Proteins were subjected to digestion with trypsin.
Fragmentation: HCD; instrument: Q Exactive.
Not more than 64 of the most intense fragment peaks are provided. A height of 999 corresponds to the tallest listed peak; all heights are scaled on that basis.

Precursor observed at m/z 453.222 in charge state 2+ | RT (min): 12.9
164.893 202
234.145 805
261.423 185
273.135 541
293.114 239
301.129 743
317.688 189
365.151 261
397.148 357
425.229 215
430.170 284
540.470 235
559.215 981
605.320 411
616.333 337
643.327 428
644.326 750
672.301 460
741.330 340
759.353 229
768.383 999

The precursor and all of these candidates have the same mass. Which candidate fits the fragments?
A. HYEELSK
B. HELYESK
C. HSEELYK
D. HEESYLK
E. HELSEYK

HYEELSK, labeled A. Matching the b and y ions to the spectrum gives 7 for A, 3 for B, 1 for C, 1 for D and 1 for E.

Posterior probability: 99%
Assignments:
234.145,y2
273.135,a2
293.114,internal YE
301.129,b2
430.170,b3
559.215,b4
605.320,y5
672.301,b5
741.330,b6-H2O
768.383,y6